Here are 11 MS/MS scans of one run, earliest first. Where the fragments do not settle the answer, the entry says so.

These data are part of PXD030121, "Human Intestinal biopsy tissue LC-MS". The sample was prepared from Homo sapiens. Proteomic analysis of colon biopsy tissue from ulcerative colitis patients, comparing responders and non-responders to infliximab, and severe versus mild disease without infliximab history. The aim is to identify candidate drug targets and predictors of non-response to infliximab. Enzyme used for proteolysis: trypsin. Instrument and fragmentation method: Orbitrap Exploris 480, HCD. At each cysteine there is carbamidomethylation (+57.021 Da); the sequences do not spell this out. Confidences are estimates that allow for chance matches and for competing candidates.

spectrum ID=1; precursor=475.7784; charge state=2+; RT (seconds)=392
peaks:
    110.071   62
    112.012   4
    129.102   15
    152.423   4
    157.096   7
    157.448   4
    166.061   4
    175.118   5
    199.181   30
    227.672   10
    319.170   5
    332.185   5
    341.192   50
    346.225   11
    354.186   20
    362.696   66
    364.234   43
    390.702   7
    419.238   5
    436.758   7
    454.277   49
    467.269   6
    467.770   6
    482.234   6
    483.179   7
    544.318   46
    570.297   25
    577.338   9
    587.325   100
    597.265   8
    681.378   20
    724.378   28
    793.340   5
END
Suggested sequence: LIHPK(carb)SGR
ID confidence: 0.85
Matched intensity: 61%; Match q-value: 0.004; From protein: Adenylate kinase 2, mitochondrial (AK2, P54819)
Fragment assignments: 110.07 [immonium H] | 175.12 [y1] | 199.18 [a2] | 319.17 [y3] | 346.23 [b3-H2O] | 354.19 [y6-NH3^2+] | 362.70 [y6^2+] | 364.23 [b3] | 419.24 [y7^2+] | 467.27 [p-NH3^2+] | 467.77 [p-NH3^2+ 13C] | 570.30 [y5-NH3] | 587.33 [y5] | 724.38 [y6]

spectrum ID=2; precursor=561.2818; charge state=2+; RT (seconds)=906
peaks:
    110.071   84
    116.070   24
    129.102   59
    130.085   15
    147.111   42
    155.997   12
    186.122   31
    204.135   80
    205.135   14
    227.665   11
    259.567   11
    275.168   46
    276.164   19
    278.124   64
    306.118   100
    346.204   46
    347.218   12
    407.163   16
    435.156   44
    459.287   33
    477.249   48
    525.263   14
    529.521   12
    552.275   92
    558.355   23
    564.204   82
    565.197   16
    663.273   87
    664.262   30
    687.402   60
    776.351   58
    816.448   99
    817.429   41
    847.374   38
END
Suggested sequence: AN(-nh3)HEEVLAAGK
ID confidence: 0.75
Fragment assignments: 110.07 [immonium H] | 129.10 [y1-H2O] | 130.09 [y1-NH3] | 147.11 [y1] | 186.12 [y2-H2O] | 204.14 [y2] | 275.17 [y3] | 278.12 [a3] | 306.12 [b3] | 346.20 [y4] | 407.16 [a4] | 435.16 [b4] | 459.29 [y5] | 477.25 [y9^2+] | 552.28 [p-H2O^2+] | 558.36 [y6] | 564.20 [b5] | 663.27 [b6] | 687.40 [y7] | 776.35 [b7] | 816.45 [y8] | 847.37 [b8]

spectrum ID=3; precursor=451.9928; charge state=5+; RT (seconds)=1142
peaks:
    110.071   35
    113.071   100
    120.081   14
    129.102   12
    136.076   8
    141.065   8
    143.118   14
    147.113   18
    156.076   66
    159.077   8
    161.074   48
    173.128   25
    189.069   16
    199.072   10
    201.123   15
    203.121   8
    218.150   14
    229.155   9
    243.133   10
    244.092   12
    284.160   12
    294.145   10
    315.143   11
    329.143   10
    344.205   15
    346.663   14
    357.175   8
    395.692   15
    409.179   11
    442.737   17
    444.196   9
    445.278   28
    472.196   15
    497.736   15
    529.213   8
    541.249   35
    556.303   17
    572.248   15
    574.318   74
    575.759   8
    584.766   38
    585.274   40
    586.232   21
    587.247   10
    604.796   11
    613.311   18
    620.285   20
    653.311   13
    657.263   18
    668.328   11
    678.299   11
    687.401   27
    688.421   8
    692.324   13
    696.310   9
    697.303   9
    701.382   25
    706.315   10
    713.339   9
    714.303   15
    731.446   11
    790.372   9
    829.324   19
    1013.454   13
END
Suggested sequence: GMGGHGYGGAGDASSGFHGGHFVH
ID confidence: 0.90
Matched intensity: 32%; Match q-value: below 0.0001; From protein: Heterogeneous nuclear ribonucleoprotein H3 (HNRNPH3, P31942)
Fragment assignments: 110.07 [immonium H] | 120.08 [immonium F] | 136.08 [immonium Y] | 156.08 [y1] | 161.07 [a2] | 189.07 [b2] | 244.09 [int. AGD] | 395.69 [y7^2+] | 497.74 [y9^2+] | 541.25 [y10^2+] | 575.76 [y11-H2O^2+] | 584.77 [y11^2+] | 587.25 [y18^3+] | 620.29 [y12^2+] | 653.31 [y6] | 697.30 [y14-H2O^2+] | 706.32 [y14^2+] | 790.37 [y7]

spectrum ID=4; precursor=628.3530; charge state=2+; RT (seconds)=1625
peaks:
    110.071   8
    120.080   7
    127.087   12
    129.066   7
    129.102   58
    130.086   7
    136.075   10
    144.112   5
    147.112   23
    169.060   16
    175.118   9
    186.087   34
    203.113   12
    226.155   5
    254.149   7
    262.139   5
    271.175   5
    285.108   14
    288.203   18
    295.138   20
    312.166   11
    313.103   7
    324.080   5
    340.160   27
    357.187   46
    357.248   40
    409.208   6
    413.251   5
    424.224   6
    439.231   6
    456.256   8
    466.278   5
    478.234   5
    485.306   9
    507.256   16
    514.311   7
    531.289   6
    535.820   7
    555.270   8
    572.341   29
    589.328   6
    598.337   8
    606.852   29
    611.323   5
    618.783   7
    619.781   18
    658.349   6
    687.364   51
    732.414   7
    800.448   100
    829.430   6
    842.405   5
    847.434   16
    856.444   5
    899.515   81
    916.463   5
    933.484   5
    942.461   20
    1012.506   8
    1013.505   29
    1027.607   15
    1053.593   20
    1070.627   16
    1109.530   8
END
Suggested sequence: GQK(carb)VLDSGAPIK
ID confidence: 0.90
Matched intensity: 58%; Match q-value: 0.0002; From protein: ATP synthase F(1) complex subunit beta, mitochondrial (ATP5F1B, P06576)
Fragment assignments: 129.07 [int. GA] | 129.10 [y1-H2O] | 130.09 [y1-NH3] | 147.11 [y1] | 169.06 [b2-NH3] | 186.09 [b2] | 271.18 [int. K(carb)V] | 340.16 [b3-NH3] | 357.19 [b3] | 357.25 [y3] | 439.23 [b4-NH3] | 456.26 [b4] | 485.31 [y5] | 572.34 [y6] | 687.36 [y7] | 800.45 [y8] | 899.52 [y9] | 1053.59 [y10-NH3] | 1070.63 [y10]

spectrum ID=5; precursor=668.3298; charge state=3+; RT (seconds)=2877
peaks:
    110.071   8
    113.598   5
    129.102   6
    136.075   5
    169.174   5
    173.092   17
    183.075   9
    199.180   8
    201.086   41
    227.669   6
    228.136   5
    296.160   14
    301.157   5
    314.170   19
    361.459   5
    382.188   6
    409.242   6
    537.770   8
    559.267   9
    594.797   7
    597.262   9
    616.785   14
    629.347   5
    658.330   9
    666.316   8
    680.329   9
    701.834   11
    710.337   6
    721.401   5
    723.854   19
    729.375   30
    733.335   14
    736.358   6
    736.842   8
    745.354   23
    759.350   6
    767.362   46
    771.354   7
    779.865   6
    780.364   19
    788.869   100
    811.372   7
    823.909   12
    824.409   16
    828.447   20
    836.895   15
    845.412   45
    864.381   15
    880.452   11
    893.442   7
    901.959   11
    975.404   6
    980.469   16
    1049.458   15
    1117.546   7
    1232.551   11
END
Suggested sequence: EALLSSAVDHGSDEVK(carb)FR
ID confidence: 0.60
Fragment assignments: 110.07 [immonium H] | 173.09 [a2] | 183.08 [b2-H2O] | 201.09 [b2] | 296.16 [b3-H2O] | 314.17 [b3] | 409.24 [b4-H2O] | 559.27 [y9^2+] | 616.79 [y10^2+] | 666.32 [y11^2+] | 701.83 [y12^2+] | 721.40 [y5] | 736.36 [y13-H2O^2+] | 736.84 [y13-NH3^2+] | 745.35 [y13^2+] | 779.87 [y14-H2O^2+] | 780.36 [y14-NH3^2+] | 788.87 [y14^2+] | 836.90 [y15-NH3^2+] | 845.41 [y15^2+] | 893.44 [y16-NH3^2+] | 901.96 [y16^2+] | 980.47 [y8] | 1117.55 [y9] | 1232.55 [y10]

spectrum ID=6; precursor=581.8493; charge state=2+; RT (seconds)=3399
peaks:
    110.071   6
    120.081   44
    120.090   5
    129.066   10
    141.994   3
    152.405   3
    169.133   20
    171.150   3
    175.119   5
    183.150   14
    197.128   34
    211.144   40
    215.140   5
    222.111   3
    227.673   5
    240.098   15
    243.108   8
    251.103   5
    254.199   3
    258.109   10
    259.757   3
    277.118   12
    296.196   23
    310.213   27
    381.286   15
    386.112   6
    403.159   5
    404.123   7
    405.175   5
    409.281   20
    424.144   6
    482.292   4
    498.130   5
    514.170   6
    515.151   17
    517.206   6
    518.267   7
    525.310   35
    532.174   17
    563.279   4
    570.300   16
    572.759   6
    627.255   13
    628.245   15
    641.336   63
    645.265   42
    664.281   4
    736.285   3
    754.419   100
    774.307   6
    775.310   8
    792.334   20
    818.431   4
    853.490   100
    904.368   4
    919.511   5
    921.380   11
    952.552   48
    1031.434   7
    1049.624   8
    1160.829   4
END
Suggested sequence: LPVVLAN(-nh3)GQIR
ID confidence: 0.40
Other candidates: LPVVLANGQ(-nh3)IR (prob. 0.35)
The fragments leave the site open.
Fragment assignments for the first candidate: 169.13 [int. PV-CO] | 175.12 [y1] | 183.15 [a2] | 197.13 [int. PV] | 211.14 [b2] | 296.20 [int. PVV] | 310.21 [b3] | 381.29 [a4] | 409.28 [b4] | 525.31 [y10^2+] | 570.30 [y5] | 641.34 [y6] | 754.42 [y7] | 853.49 [y8] | 952.55 [y9]

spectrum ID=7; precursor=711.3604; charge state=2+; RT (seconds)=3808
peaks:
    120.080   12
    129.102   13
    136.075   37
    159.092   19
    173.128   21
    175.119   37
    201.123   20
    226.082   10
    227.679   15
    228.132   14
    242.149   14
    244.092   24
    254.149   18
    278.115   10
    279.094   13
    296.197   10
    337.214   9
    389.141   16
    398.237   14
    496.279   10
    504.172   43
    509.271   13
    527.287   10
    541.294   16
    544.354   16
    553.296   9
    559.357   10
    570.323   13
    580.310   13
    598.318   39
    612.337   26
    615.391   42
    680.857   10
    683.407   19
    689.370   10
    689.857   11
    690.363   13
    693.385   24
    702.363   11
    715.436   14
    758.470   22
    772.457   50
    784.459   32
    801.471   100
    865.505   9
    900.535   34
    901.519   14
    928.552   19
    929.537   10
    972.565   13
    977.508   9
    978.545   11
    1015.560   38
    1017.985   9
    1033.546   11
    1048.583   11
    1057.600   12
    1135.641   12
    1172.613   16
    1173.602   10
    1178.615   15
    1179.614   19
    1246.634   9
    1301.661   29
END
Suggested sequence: ENYDVWAK(carb)VVR
ID confidence: 0.90
Matched intensity: 38%; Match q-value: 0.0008; From protein: Rho GTPase-activating protein 25 (ARHGAP25, P42331)
Fragment assignments: 136.08 [immonium Y] | 159.09 [immonium W] | 175.12 [y1] | 226.08 [b2-H2O] | 244.09 [b2] | 389.14 [b3-H2O] | 504.17 [b4-H2O] | 544.35 [y4] | 615.39 [y5] | 702.36 [p-H2O^2+] | 801.47 [y6] | 900.54 [y7] | 1015.56 [y8] | 1178.62 [y9] | 1179.61 [y9 13C]

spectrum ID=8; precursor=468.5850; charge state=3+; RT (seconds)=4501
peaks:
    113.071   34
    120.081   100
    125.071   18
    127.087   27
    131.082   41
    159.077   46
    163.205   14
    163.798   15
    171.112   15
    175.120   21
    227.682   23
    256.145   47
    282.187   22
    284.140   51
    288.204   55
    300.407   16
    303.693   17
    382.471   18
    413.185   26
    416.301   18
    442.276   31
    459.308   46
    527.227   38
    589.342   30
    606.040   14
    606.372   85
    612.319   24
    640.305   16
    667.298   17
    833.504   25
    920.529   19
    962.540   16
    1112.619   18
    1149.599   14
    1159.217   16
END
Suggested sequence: GTPWEGGLFK(carb)LR
ID confidence: 0.90
Matched intensity: 67%; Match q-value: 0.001; From protein: SUMO-conjugating enzyme UBC9 (UBE2I, P63279)
Fragment assignments: 120.08 [immonium F] | 131.08 [a2] | 159.08 [b2] | 171.11 [int. GL] | 175.12 [y1] | 256.15 [int. PW-CO] | 284.14 [int. PW] | 288.20 [y2] | 303.69 [y4^2+] | 413.19 [int. PWE] | 442.28 [y3-NH3] | 459.31 [y3] | 527.23 [int. PWEGG] | 589.34 [y4-NH3] | 606.37 [y4] | 833.50 [y7] | 962.54 [y8]

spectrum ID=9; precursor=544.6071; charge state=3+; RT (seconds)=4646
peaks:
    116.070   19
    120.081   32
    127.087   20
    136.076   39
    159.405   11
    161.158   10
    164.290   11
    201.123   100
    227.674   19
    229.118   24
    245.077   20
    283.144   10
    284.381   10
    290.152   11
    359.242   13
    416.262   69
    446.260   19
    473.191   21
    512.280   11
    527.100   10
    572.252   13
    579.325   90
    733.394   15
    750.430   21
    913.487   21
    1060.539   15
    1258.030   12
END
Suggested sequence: DIEDVFYK(carb)YGAIR
ID confidence: 0.90
Matched intensity: 74%; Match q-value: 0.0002; From protein: Serine/arginine-rich splicing factor 1 (SRSF1, Q07955)
Fragment assignments: 120.08 [immonium F] | 136.08 [immonium Y] | 201.12 [a2] | 229.12 [b2] | 245.08 [int. ED] | 359.24 [y3] | 416.26 [y4] | 473.19 [b4] | 572.25 [b5] | 579.33 [y5] | 733.39 [y6-NH3] | 750.43 [y6] | 913.49 [y7] | 1060.54 [y8]

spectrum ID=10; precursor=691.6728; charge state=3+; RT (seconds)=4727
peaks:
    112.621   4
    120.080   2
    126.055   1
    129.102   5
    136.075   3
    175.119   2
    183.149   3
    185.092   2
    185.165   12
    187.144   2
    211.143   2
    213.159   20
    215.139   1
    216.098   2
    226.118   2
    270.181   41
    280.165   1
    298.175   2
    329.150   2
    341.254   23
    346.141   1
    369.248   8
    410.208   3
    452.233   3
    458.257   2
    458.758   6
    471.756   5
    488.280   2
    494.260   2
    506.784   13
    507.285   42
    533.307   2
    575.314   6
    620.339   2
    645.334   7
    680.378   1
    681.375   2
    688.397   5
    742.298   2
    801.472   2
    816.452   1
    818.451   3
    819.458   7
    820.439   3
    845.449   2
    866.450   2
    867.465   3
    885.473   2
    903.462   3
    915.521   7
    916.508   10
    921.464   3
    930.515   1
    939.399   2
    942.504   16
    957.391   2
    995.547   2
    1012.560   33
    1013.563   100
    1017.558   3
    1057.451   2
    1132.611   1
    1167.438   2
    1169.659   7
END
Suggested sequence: SGAPGEQDSQVSEILSALER
ID confidence: 0.90
Matched intensity: 6%; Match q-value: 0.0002; From protein: EMILIN-1 (EMILIN1, Q9Y6C2)
Fragment assignments: 175.12 [y1] | 216.10 [b3] | 488.28 [y4] | 575.31 [y5] | 688.40 [y6] | 742.30 [b8] | 801.47 [y7] | 930.52 [y8] | 957.39 [b10] | 1017.56 [y9]

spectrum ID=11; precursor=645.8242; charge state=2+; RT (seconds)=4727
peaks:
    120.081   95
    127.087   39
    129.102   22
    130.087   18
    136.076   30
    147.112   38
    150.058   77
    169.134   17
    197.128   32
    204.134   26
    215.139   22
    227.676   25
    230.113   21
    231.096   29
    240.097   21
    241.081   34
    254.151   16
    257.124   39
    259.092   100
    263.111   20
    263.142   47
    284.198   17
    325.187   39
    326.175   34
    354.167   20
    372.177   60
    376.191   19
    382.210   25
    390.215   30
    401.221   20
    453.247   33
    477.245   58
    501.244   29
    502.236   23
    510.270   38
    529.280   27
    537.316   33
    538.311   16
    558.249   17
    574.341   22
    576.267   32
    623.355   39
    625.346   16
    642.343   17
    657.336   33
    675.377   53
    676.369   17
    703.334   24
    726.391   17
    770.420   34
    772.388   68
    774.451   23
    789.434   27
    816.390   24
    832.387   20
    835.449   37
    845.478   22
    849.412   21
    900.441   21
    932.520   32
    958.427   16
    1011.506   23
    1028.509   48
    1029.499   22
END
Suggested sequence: EEIFGPVQQIM
ID confidence: 0.99
Matched intensity: 39%; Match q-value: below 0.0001; From protein: Aldehyde dehydrogenase 1A1 (ALDH1A1, P00352)
Fragment assignments: 120.08 [immonium F] | 150.06 [y1] | 231.10 [a2] | 241.08 [b2-H2O] | 254.15 [int. GPV] | 259.09 [b2] | 263.14 [y2] | 325.19 [int. PVQ] | 354.17 [b3-H2O] | 372.18 [b3] | 382.21 [int. GPVQ] | 401.22 [int. FGPV] | 453.25 [int. PVQQ] | 502.24 [y4-NH3] | 576.27 [b5] | 772.39 [b7] | 900.44 [b8] | 1028.51 [b9]